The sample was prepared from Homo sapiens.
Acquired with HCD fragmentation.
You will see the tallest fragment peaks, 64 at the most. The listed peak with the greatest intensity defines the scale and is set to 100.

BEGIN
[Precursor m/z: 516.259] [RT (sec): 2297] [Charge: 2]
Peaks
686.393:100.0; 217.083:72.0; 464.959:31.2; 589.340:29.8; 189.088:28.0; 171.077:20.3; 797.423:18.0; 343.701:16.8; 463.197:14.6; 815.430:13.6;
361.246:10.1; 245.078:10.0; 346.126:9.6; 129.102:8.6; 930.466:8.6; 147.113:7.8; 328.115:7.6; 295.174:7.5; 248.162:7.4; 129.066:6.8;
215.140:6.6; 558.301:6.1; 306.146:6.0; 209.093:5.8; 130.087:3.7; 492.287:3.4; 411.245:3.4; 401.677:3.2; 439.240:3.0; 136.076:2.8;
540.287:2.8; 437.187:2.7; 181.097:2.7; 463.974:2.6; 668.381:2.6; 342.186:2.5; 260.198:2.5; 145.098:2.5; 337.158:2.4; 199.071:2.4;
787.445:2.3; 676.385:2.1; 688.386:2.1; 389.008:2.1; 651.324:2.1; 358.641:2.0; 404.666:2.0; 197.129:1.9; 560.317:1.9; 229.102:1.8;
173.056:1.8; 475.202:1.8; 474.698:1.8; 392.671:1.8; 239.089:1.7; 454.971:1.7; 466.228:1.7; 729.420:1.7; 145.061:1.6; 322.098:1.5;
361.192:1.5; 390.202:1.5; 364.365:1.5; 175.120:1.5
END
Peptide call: TDEPPMLTK (99%)
Modified residues: none | Calculated monoisotopic mass: 1030.5005 Da | Matched intensity: 71% | Source protein: B-cell CLL/lymphoma 7 protein family member C (BCL7C, Q8WUZ0) | Position in protein: 157-165 | Measured neutral mass: 1030.503 Da | Order not shown by the fragments: none
What each peak is: y1 +K at 147.113 | y2 +T at 248.162 | y3 +L at 361.246 | y4 +M at 492.287 | y5 +P at 589.340 | y5^2 at 295.174 | y6 +P at 686.393 | y6^2 at 343.701 | y7 +E at 815.430 | y8 +D at 930.466 | b2 +TD at 217.083 | b3 +E at 346.126 | y1-H2O at 129.102 | y1-NH3 at 130.087 | y6-H2O at 668.381 | y7-H2O at 797.423 | b2-H2O at 199.071 | b3-H2O at 328.115 | a2 at 189.088 | internal LT-H2O at 197.129 | internal LT at 215.140 | internal PM at 229.102 | internal DE at 245.078 | internal PML at 342.186 | internal PPML at 439.240 | internal PPMLT at 540.287